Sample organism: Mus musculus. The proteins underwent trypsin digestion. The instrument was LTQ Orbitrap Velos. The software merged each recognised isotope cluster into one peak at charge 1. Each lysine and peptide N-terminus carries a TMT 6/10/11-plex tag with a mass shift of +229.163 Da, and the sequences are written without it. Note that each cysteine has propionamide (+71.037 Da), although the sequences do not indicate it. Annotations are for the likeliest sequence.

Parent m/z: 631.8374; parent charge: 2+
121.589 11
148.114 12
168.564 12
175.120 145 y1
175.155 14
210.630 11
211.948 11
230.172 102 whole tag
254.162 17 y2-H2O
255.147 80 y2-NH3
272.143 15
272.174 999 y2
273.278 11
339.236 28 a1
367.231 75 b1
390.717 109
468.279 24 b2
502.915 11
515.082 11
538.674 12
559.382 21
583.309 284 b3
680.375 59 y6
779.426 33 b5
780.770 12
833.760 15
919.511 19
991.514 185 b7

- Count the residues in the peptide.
  Length: 9 residues.

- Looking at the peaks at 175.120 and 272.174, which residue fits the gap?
  The two peaks differ by 97.054; this matches proline (P), residue mass 97.053.

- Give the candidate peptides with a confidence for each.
  HTDPVPDPR
Conf.: 0.99

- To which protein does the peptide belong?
  Sarcoplasmic/endoplasmic reticulum calcium ATPase 1 (Atp2a1, Q8R429), residues 190 to 198 (not unique: other genes encoding it, 1).

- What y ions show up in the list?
  y1, y2 and y6.

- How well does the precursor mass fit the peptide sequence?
  Against the calculated m/z of 631.8382, the error is -1.2 ppm.

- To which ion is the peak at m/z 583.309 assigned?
  At m/z 583.309: b3, corresponding to the first 3 residues (HTD), charge 1+.